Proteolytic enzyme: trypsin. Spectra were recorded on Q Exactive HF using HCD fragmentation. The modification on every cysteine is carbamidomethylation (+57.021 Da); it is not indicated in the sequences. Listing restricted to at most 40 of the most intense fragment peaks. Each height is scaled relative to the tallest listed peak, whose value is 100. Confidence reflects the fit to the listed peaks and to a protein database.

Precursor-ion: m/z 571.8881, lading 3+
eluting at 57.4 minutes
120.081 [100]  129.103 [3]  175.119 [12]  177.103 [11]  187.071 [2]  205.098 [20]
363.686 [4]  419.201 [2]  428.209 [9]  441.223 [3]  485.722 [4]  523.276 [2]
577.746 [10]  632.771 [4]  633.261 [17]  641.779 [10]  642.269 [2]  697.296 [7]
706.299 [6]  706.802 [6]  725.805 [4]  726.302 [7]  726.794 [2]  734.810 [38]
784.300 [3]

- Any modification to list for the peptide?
  Yes, as follows: phosphorylation on S5.

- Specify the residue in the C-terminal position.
  Arginine, written R.

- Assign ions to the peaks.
  175.119 (y1), 441.223 (y3), 363.686 (y5++), 428.209 (y6++), 485.722 (y7++), 205.098 (b2), 419.201 (y6-H2O++), 577.746 (y9-H3PO4++), 641.779 (y10-H3PO4++), 706.299 (y11-H3PO4++), 734.810 (y12-H3PO4++), 177.103 (a2), 187.071 (int(GE)), 120.081 (imm F), 706.802 (y11-H3PO4++ isotope)

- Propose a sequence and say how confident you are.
    FGEQS(ph)DDEERHER, confident, 99%

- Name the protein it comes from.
  Disorganized muscle protein 1 (dim-1, Q18066), residues 171 to 183.